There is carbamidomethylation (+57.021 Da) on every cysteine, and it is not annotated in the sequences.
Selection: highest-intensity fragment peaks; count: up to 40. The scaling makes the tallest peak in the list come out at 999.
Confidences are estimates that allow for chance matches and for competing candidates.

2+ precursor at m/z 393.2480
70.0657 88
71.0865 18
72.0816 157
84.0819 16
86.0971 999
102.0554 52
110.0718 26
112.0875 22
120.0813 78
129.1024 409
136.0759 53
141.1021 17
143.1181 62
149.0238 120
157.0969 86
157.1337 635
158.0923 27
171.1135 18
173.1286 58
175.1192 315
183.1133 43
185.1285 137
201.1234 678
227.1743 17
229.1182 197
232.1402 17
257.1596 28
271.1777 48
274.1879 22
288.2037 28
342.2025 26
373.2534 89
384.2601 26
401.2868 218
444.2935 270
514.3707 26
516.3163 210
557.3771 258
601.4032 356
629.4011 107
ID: DLLAVVR (90%); GVIDLIR (5%)
Modified residues: none | Precursor error: +1.0 ppm | Matched intensity: 65% | Bonds covered: 5 of 6 | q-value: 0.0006 | Protein: site-specific DNA-methyltransferase (adenine-specific) (hsdM, Q0RKJ7) | Position in protein: 289-295 | Measured neutral mass: 784.481 Da
Fragment assignments for the first candidate:
175.1192,y1
274.1879,y2
373.2534,y3
444.2935,y4
557.3771,y5
229.1182,b2
342.2025,b3
158.0923,y1-NH3
257.1596,y2-NH3
201.1234,a2
143.1181,int AV-CO
157.1337,int LA-CO
171.1135,int AV
185.1285,int LA
227.1743,int LL
72.0816,imm V
86.0971,imm L/I
112.0875,imm R-NH3

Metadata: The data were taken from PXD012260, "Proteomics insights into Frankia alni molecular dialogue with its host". Organism of origin: Frankia alni ACN14a. Sample details: strain: ACN14a. Cleaved with trypsin. The instrument in this experiment was Q Exactive.